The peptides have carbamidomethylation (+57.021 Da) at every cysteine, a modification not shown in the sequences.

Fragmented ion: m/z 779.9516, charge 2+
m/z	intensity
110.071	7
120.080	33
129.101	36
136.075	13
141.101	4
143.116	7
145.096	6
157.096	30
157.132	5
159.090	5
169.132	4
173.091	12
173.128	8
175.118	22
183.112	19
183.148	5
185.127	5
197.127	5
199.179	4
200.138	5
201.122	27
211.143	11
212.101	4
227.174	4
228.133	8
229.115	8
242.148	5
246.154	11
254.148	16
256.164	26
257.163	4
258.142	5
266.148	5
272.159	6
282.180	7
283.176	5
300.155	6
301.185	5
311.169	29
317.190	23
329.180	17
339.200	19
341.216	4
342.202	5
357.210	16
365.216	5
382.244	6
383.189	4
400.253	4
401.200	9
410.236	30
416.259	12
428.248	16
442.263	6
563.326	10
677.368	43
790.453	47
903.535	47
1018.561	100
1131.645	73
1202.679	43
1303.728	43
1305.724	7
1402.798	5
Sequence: GVVTAIDLLNFVAAR - 99%
Modifications: none; Formula: C71H119N19O20; Theoretical neutral mass: 1557.8879 Da; Share of listed intensity explained: 84%; Bonds covered: 13 of 14; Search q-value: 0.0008; Peptide ends: one end was not made by the enzyme; Residues the ladder does not order: G1-V2
Peak annotations: 120.080: imm. F, 129.101: a2, 145.096: int(TA-CO), 157.096: b2, 157.132: int(AI-CO), 173.091: int(TA), 173.128: int(VT-CO), 175.118: y1, 183.112: int(VT-H2O), 185.127: int(AI), 199.179: int(LL-CO), 200.138: int(LN-CO), 201.122: int(VT), 227.174: int(LL), 228.133: int(LN), 229.115: int(ID), 242.148: int(VAA), 246.154: y2, 254.148: int(VTA-H2O), 256.164: b3, 272.159: int(VTA), 300.155: int(AID), 317.190: y3, 339.200: b4-H2O, 341.216: int(LLN), 342.202: int(IDL), 357.210: b4, 400.253: a5, 401.200: int(TAID), 410.236: b5-H2O, 416.259: y4, 428.248: b5, 563.326: y5, 677.368: y6, 790.453: y7, 903.535: y8, 1018.561: y9, 1131.645: y10, 1202.679: y11, 1303.728: y12, 1402.798: y13

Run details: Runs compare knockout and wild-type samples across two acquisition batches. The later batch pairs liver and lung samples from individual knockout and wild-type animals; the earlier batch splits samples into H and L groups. Enzymatic digestion was performed using trypsin. For these spectra the fragmentation method was HCD.